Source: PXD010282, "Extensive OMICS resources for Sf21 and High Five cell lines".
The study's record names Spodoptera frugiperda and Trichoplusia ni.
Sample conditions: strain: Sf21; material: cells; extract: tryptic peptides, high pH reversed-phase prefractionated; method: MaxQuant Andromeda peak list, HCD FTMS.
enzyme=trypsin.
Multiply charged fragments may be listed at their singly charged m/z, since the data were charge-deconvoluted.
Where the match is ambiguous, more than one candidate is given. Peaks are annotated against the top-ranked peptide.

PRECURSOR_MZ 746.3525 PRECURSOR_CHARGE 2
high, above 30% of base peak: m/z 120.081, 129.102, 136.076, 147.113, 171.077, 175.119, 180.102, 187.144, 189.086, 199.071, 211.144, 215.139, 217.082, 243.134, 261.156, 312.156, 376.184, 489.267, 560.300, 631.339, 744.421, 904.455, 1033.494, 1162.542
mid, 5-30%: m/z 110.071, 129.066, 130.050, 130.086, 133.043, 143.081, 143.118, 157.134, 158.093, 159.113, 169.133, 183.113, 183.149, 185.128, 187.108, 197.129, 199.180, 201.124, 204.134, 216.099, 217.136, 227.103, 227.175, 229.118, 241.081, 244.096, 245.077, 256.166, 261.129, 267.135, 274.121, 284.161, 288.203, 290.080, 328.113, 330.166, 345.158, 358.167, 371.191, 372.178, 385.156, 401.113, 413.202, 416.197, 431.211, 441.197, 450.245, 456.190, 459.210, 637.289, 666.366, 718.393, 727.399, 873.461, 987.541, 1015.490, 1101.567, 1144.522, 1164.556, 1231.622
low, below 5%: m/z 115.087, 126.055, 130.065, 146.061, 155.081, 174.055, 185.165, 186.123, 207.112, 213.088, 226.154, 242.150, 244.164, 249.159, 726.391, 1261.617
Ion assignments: 115.09 [int. AA-CO], 129.10 [y1-H2O], 130.09 [y1-NH3], 133.04 [immonium C(cam)], 143.08 [int. AA], 147.11 [y1], 157.13 [int. LA-CO], 185.13 [int. LA], 186.12 [y2-H2O], 187.11 [y2-NH3], 187.14 [int. TL-CO], 189.09 [a2], 197.13 [int. TL-H2O], 199.07 [b2-H2O], 201.12 [int. LD-CO], 204.13 [y2], 215.14 [int. TL], 217.08 [b2], 229.12 [int. LD], 243.13 [int. LE], 256.17 [int. LAA], 261.16 [y3], 274.12 [int. C[Carbamidomethyl]L], 290.08 [int. EC[Carbamidomethyl]], 312.16 [b3-H2O], 330.17 [b3], 345.16 [int. C[Carbamidomethyl]LA], 371.19 [int. AALD], 372.18 [int. LEE], 376.18 [y4], 416.20 [int. C[Carbamidomethyl]LAA], 431.21 [a4], 441.20 [b4-H2O], 459.21 [b4], 489.27 [y5], 560.30 [y6], 631.34 [y7], 727.40 [y8-NH3], 744.42 [y8], 904.46 [y9], 1015.49 [y10-H2O], 1033.49 [y10], 1144.52 [y11-H2O], 1162.54 [y11]
Putative IDs:
* N[Deamidated]TLEEC[Carbamidomethyl]LAALDGGK 98%
Chemical formula: C61H102N16O25S
Calculated monoisotopic mass: 1490.6923 Da
Explained intensity: 64%
Backbone bonds with an ion: 12 of 13
Taxon: Spodoptera frugiperda
Measured neutral mass: 1490.690 Da
Stretches of unproven order: N1-T2